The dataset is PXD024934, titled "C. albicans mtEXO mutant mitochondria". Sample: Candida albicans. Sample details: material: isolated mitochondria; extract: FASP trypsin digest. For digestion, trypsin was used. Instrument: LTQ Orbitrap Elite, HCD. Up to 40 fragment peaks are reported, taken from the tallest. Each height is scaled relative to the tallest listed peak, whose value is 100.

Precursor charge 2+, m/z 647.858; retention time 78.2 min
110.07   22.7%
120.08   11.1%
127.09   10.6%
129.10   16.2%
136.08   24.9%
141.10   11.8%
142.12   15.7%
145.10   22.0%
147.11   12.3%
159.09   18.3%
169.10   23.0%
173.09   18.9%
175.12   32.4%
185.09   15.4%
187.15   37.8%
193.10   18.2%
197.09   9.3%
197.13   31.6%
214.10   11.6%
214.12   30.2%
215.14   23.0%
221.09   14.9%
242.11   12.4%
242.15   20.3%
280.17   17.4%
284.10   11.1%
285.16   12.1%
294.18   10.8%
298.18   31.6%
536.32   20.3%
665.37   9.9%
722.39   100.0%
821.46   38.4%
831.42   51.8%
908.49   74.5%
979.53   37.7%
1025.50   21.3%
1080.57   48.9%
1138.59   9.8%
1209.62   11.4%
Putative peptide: LTTASVGETFIR
Confidence: 99%
PTMs: none; Monoisotopic mass: 1293.6929 Da; Backbone bonds with an ion: 8 of 11; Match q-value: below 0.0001; Protein: Uncharacterized protein (TCB3, A0A1D8PCX0); Organism: Candida albicans; Measured neutral mass: 1293.701 Da; Order not fixed by the main ion series: L1-T2, T9-I11
Peak identities: 120.08 is Imm-F; 145.10 is TA-CO internal; 173.09 is TA internal; 175.12 is y1; 187.15 is a2; 197.13 is b2-H2O; 215.14 is b2; 298.18 is b3-H2O; 536.32 is y4; 665.37 is y5; 722.39 is y6; 821.46 is y7; 908.49 is y8; 979.53 is y9; 1080.57 is y10